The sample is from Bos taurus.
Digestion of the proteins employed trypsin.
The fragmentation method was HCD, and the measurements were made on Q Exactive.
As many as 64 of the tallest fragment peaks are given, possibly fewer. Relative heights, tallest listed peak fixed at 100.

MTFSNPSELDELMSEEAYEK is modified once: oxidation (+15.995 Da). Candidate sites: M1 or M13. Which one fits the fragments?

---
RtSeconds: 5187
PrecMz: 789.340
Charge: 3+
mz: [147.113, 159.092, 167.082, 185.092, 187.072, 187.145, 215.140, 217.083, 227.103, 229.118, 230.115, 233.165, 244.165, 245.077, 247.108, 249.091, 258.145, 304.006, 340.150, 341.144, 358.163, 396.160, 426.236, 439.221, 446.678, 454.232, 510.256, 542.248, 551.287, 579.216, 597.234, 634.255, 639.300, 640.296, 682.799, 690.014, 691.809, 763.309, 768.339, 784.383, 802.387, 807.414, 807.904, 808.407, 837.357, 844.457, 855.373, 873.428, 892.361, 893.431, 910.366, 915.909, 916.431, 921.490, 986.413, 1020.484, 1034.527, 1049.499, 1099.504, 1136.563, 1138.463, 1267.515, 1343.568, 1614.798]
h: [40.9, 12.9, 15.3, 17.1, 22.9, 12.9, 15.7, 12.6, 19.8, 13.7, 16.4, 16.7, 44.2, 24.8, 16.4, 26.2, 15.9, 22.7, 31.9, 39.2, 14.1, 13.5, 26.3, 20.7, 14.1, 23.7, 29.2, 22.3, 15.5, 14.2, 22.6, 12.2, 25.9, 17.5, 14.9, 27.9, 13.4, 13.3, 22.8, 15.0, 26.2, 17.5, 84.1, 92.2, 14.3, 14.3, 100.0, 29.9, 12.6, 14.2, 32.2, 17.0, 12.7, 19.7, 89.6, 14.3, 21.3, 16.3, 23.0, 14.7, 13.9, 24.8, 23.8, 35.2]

Modification at M1 explains b2 at 249.091, b8 at 910.366 and y8 at 986.413; modification at M13 does not. Position of the modification: M1. Written out: M(ox)TFSNPSELDELMSEEAYEK.

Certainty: 99%
Assignments:
m/z 147.113: y1
m/z 185.092: b2-CH4SO
m/z 249.091: b2
m/z 258.145: y2-H2O
m/z 340.150: internal ELD-H2O
m/z 358.163: internal ELD
m/z 396.160: b3
m/z 439.221: y3
m/z 510.256: y4
m/z 542.248: internal PSELD
m/z 597.234: b5
m/z 639.300: y5
m/z 763.309: b7-H2O
m/z 768.339: y6
m/z 837.357: y7-H2O
m/z 855.373: y7
m/z 910.366: b8
m/z 986.413: y8
m/z 1099.504: y9
m/z 1267.515: b11
m/z 1343.568: y11